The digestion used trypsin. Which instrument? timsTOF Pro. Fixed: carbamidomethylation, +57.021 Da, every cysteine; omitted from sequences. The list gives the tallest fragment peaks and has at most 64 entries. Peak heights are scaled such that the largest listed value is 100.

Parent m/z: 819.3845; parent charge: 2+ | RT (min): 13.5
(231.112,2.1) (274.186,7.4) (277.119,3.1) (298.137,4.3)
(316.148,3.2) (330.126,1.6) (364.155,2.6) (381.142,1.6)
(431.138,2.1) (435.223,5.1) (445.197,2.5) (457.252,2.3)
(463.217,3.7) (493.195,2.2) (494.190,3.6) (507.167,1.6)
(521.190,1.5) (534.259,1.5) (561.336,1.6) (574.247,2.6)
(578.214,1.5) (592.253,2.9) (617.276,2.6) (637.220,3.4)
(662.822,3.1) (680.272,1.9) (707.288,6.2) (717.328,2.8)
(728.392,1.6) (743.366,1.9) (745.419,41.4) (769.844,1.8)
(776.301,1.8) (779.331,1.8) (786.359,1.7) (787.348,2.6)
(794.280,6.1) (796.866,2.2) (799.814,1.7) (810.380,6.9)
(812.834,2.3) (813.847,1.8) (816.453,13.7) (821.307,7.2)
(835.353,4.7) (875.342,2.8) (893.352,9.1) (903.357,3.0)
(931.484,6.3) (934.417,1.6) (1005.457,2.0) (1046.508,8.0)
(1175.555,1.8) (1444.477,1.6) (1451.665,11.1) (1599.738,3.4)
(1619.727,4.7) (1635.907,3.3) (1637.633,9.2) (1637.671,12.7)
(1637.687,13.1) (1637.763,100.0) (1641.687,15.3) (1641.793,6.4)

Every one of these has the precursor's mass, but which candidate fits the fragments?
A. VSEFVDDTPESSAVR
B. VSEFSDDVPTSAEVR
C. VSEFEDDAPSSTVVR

Selected: C, VSEFEDDAPSSTVVR. Matched b and y ions: 6 for A, 6 for B and 14 for C.

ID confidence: 0.99
Marked peaks:
274.186 y2
561.336 y5
745.419 y7
816.453 y8
931.484 y9
1046.508 y10
1175.555 y11
1451.665 y13
769.844 y14^2+
316.148 b3
463.217 b4
592.253 b5
707.288 b6
893.352 b8
728.392 y7-NH3
717.328 y13-H2O^2+
298.137 b3-H2O
574.247 b5-H2O
875.342 b8-H2O
435.223 a4
810.380 precursor-H2O^2+
1637.763 precursor
431.138 int. EDDA
493.195 int. SEFE
507.167 int. FEDD
521.190 int. EFED